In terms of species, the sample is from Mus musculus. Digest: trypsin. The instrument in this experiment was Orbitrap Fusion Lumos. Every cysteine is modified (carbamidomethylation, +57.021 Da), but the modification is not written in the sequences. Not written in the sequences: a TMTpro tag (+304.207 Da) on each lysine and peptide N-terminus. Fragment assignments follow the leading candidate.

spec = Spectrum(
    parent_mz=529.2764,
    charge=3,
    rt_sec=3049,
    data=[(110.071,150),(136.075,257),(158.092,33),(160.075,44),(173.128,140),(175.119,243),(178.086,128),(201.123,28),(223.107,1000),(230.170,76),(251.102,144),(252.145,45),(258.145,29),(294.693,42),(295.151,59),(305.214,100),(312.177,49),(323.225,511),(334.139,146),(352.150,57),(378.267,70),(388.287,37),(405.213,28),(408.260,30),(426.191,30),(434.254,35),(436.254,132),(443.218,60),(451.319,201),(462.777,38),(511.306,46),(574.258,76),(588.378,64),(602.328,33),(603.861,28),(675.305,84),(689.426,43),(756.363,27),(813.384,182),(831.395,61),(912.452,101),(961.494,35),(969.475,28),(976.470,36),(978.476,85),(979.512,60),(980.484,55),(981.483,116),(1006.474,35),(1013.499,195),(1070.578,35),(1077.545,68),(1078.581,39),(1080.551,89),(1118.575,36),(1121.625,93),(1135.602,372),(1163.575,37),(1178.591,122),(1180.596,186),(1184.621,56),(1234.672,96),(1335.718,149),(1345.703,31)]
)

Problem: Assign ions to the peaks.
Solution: y(1) at 175.12 | y(2) at 312.18 | y(3) at 443.22 | y(4) at 574.26 | y(5) at 675.31 | y(7) at 831.40 | y(1)-NH3 at 158.09 | y(2)-NH3 at 295.15 | y(3)-NH3 at 426.19 | y(6)-H2O at 756.36 | y(7)-H2O at 813.38 | y(8)-H2O at 912.45 | y(9)-H2O at 1013.50 | int TVG at 258.15 | Imm-H at 110.07 | Imm-Y at 136.08 | whole tag at 305.21

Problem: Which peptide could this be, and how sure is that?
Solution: SYTVGVTMMHR
Posterior probability: 99%